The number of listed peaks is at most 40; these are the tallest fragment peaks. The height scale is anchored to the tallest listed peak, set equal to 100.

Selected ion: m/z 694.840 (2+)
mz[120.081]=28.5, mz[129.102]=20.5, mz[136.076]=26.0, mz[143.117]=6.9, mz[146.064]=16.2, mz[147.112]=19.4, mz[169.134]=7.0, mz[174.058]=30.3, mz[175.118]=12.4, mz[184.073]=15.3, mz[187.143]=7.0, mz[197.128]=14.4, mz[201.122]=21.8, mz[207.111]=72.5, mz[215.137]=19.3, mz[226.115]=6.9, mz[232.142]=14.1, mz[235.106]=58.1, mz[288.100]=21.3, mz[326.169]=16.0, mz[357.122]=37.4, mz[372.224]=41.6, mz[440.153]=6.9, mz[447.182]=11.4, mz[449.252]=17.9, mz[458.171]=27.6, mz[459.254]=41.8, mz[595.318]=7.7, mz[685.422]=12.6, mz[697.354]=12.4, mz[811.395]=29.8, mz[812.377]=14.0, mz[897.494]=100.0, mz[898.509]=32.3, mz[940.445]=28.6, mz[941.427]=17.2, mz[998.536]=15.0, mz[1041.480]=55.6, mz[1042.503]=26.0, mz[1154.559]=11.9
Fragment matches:
mz,ion
175.12,y1 +R
232.14,y2 +G
595.32,y5 +SLY
811.40,y7 +DT
940.45,y8 +E
1041.48,y9 +T
1154.56,y10 +L
235.11,b2 +SF
207.11,a2
120.08,F immonium
136.08,Y immonium
Sequence: SFLTEDTSLYGR
Confidence in the match: 99%
Other candidates: nothing close
Modified residues: none | Elemental formula: C61H93N15O22 | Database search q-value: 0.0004 | Source protein: Cytosolic Fe-S cluster assembly factor NAR1 (NAR1, P23503) | Residues: 270-281 | Taxon: Saccharomyces cerevisiae

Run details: This one is from Saccharomyces cerevisiae. The sample: strain: S288c (ATCC 204508); material: tryptic digest of whole cells with spiked-in protein digests; spike-in mixture: sample 1. The proteins underwent trypsin digestion. Run on Q Exactive, fragmented with HCD.